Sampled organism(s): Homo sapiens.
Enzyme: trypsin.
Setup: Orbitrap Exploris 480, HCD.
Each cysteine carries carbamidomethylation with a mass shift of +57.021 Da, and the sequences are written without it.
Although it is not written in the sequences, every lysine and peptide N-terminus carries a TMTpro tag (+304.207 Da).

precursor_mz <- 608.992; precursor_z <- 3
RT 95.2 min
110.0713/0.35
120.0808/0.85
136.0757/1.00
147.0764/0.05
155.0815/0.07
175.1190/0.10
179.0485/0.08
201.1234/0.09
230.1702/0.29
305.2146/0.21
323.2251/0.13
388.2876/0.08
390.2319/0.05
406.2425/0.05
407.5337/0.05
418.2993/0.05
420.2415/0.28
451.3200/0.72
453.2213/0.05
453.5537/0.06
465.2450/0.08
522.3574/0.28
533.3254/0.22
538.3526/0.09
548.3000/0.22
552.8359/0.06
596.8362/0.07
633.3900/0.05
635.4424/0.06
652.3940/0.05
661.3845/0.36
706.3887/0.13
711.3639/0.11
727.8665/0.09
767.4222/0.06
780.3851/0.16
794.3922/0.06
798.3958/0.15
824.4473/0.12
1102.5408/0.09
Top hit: DGAYSLFDNSK (prob. 0.99)
Elemental formula: C69[13C]14H127N15[15N]4O26
Theoretical neutral mass: 1823.9551 Da
Matched intensity: 56%
Backbone bonds with an ion: 8 of 10
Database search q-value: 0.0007
Species: Homo sapiens
Precursor neutral mass: 1823.954 Da
Peak assignments:
imm Y 136.0757
imm F 120.0808
y1 451.3200
b1 420.2415
b3 548.3000
cleaved tag 305.2146
b5-H2O 780.3851
b5 798.3958
b4 711.3639
internal SL 201.1234
y2 538.3526
y4 767.4222
y3 652.3940